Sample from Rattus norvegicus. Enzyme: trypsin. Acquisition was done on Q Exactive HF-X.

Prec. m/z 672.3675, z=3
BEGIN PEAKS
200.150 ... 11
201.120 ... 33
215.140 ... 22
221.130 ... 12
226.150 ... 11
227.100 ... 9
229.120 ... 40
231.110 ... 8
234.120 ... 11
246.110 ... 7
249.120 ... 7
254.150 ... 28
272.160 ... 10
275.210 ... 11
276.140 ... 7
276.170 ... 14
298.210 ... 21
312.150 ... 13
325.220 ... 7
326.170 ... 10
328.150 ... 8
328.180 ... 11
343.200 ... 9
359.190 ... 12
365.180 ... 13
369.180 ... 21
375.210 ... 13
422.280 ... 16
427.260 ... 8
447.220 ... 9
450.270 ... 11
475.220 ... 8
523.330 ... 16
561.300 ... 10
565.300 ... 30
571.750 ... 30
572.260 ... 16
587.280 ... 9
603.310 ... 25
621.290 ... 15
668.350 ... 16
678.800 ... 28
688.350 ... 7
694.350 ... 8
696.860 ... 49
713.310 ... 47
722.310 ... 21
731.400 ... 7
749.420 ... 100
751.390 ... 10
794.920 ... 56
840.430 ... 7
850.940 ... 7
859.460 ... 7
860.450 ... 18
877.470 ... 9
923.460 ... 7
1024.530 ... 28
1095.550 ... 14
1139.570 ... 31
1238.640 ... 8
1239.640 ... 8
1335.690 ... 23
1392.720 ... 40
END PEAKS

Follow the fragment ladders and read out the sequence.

The neutral mass calculated from the precursor m/z 672.3675 and charge 3+ is 2014.081 Da.

y series, C-terminal residue first, counted from water plus a proton (19.018):
y2 275.210: +256.192 = a mass that would fit K + K
y3 422.280: +147.070 = F
y4 523.330: +101.050 = T
y6 749.420: +226.090 = a gap that may be E + P (this step gives no order)
y7 877.470: +128.050 = Q
y8 1024.530: +147.060 = F
y9 1139.570: +115.040 = D
y10 1238.640: +99.070 = V
y11 1335.690: +97.050 = P
y12 1392.720: +57.030 = G
The last y ion falls 622.37 short of MH+, which corresponds to residues not identified by this step

The b-ion series, read from the N-terminus, with a start of 1.007 (one proton):
b(n) 298.210: +297.203 = residues not identified by this step
b(n) 427.260: +129.050 = E

Given the precursor mass, the b ion at 427.260 and the y ion at 1392.720 break bonds that are 196.12 apart: a gap that may be P + V (this step gives no order)

From these steps alone: [297.203]E[196.12]GPVDFQ[226.090]TF[256.192].

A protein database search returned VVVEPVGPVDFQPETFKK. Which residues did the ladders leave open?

VVV weighs 297.205, for the gap of 297.203.
PV weighs 196.121, for the gap of 196.12.
PE weighs 226.095, for the gap of 226.090.
KK weighs 256.190, for the gap of 256.192.
The whole peptide comes to 2014.078 Da, against 2014.081 measured.

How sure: almost certain, 99%
Marked peaks: 275.210 y2 | 422.280 y3 | 523.330 y4 | 749.420 y6 | 375.210 y6++ | 877.470 y7 | 1024.530 y8 | 1139.570 y9 | 1238.640 y10 | 1335.690 y11 | 668.350 y11++ | 1392.720 y12 | 696.860 y12++ | 794.920 y14++ | 859.460 y15++ | 298.210 b3 | 427.260 b4 | 731.400 y6-H2O | 860.450 y7-NH3 | 688.350 y12-NH3++ | 850.940 y15-NH3++ | 227.100 int(EP) | 229.120 int(VE) | 254.150 int(PVG) | 276.170 int(FK) | 326.170 int(VEP) | 328.150 int(PET) | 450.270 int(PVGPV) | 475.220 int(PETF) | 565.300 int(PVGPVD) | 587.280 int(PVDFQ) | 603.310 int(PETFK) | 1239.640 y10 M+1